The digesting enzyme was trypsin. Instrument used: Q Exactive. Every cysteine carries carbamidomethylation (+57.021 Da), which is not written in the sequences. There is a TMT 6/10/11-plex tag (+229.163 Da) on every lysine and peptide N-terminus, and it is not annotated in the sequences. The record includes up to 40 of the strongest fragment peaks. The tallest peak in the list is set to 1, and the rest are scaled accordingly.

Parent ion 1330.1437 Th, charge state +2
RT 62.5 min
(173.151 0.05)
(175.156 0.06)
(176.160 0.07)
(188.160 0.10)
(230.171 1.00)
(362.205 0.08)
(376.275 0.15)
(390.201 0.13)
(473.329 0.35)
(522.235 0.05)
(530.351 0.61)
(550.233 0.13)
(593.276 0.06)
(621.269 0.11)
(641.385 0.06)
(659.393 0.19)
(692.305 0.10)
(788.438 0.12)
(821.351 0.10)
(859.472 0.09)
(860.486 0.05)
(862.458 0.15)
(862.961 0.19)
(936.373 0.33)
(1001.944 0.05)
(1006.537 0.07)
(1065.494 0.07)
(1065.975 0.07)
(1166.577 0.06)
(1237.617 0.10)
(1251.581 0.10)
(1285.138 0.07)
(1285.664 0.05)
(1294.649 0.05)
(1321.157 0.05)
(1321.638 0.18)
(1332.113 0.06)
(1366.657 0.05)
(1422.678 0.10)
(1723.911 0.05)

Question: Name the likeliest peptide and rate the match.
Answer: CCAAEDKEACFAEEGPK (high, 99%)

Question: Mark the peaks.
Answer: intact tag 230.171; y3 530.351; y2 473.329; b6 936.373; y11 2+ isotope 862.961; y4 659.393; parent-NH3 2+ 1321.638; y1 376.275; y11 2+ 862.458; b2 550.233; b1 390.201; y5 788.438; b3 621.269; b4 692.305; y9 1237.617; b5 821.351; b8 1422.678; y6 859.472; a1 362.205; y7 1006.537; y8 1166.577; y4-H2O 641.385; a3 593.276; a2 522.235; y11 1723.911; y10 1366.657